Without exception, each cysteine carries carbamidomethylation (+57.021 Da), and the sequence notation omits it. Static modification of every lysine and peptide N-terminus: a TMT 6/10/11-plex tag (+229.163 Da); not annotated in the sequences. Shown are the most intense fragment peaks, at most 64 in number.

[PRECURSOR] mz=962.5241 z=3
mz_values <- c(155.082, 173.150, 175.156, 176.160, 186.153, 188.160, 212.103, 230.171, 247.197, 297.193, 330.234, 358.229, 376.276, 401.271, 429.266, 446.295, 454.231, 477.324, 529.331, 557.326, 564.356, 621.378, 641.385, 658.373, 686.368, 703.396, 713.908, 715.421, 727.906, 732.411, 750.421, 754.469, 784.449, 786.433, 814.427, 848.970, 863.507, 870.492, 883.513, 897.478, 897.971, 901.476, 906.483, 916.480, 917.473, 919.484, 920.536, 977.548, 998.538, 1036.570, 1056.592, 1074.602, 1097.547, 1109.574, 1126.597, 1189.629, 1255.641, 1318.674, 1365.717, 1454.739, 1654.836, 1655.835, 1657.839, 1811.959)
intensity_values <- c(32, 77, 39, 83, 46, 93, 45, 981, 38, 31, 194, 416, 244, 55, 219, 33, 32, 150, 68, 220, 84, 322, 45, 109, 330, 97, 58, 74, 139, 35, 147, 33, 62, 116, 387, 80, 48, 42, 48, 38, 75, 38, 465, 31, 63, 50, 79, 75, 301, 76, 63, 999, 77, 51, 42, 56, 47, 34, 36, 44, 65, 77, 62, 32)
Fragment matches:
  1074.602 y9
  230.171 intact tag
  906.483 b12^2
  358.229 b1
  814.427 b5
  686.368 b4
  621.378 y4
  376.276 y1
  557.326 b3
  429.266 b2
  330.234 a1
  477.324 y2
  750.421 y5
  727.906 b9^2
  786.433 a5
  658.373 a4
  564.356 y3
  848.970 b11^2
  920.536 y7
  1097.547 b8
  1036.570 y16^2
  977.548 y8
  897.971 b12-17^2
  715.421 int KLED
  529.331 a3
  1056.592 y9-18
  784.449 b10^2
  1189.629 y10
  401.271 a2
  883.513 int PGEKLE
  863.507 y6
  1255.641 b20^2
  641.385 int PGEK
  212.103 int PGG
  897.478 b12-18^2
  732.411 y5-18
  1318.674 y11
  754.469 int PGEKL
  155.082 int PG
  1811.959 b12
  454.231 int PGGLE
Leading candidate: QAQEQPGEKLEDPGGLEGSTK
Posterior probability: 99%
PTMs: only the fixed ones
Molecular formula: C115[13C]12H208N29[15N]3O43
Calculated monoisotopic mass: 2884.5387 Da
Precursor mass error: +4.1 ppm
Share of listed intensity explained: 82%
Bonds covered: 18 of 20
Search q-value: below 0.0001
Protein match: Protein phosphatase 1 regulatory subunit 12B (Ppp1r12b, Q8BG95)
Protein positions: 668-688
Organism: Mus musculus
Order taken from the database: P6-E8

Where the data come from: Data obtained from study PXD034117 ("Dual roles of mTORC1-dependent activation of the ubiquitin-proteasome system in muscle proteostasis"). The sample analysed here came from Mus musculus. Sample details: material: skeletal muscle. The peptides result from digestion with trypsin. The experiment used Q Exactive HF as its mass spectrometer.